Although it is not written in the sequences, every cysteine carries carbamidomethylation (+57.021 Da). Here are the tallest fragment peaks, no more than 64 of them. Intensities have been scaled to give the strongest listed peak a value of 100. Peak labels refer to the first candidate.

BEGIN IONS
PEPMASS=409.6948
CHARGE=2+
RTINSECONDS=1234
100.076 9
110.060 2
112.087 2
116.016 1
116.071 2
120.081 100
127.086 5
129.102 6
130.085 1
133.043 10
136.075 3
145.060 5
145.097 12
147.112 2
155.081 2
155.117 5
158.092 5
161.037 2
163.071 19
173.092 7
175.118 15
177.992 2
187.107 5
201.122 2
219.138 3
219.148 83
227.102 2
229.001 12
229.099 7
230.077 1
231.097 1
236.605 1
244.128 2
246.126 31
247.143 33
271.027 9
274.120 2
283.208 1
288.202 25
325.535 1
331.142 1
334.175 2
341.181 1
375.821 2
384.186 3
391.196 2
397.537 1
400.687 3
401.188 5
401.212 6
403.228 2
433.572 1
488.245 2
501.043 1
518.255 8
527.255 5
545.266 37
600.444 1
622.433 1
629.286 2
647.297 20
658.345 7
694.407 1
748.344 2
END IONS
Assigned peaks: [(175.118, "y1 +R"), (401.212, "y3 +PE"), (488.245, "y4 +S"), (545.266, "y5 +G"), (658.345, "y6 +L"), (274.120, "b2 +CL"), (331.142, "b3 +G"), (158.092, "y1-NH3"), (384.186, "y3-NH3"), (527.255, "y5-H2O"), (133.043, "a1"), (246.126, "a2"), (400.687, "precursor-H2O^2"), (112.087, "imm(R-NH3)")]
Peptide matches: {"CLGSPER": "almost certain, 99%"}
PTMs: only the fixed ones
Elemental formula: C32H55N11O12S
Bonds covered: 5 of 6
Protein match: H(+)-transporting two-sector ATPase (bma-vha-13, A0A0J9XZN0)
Observed mass: 817.375 Da
Order taken from the database: P5-E6
Likely also present: ATEDDLR, 2+, precursor 410.20. Ions: b2 173.092, y2 288.202, y3 403.228, y4 518.255, y5 647.297, y6 748.344

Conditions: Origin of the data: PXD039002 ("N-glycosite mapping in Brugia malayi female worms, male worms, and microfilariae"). Biological source: Brugia malayi. Recorded for this sample: material: whole worms; time: adult female; treatment: PNGase F deglycosylation in 18O water; extract: total tryptic peptides (no enrichment). Cleavage enzyme: trypsin. Instrument and fragmentation method: Q Exactive, HCD.